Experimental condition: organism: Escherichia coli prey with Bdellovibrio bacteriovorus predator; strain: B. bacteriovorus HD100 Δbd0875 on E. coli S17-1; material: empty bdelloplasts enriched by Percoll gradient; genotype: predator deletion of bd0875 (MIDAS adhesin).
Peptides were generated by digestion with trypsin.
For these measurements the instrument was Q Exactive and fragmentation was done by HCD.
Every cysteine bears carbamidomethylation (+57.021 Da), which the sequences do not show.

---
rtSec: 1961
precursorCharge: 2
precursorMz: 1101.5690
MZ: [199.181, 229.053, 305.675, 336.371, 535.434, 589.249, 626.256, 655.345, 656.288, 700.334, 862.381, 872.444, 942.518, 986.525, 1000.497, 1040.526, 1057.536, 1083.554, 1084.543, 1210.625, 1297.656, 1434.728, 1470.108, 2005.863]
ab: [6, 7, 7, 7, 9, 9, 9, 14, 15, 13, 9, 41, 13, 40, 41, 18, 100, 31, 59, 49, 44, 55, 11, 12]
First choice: IAEQNVIHSPLPQGQQWTR
How sure: 90%
Modifications: none
Formula: C97H152N30O29
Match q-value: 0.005
Neutral mass: 2201.123 Da
Residues the ladder does not order: I1-V6, P10-L11, P12-R19
Fragment annotation: 655.345 [b6] | 872.444 [y15-NH3 2+] | 1000.497 [y8] | 1210.625 [y10] | 1297.656 [y11] | 1434.728 [y12]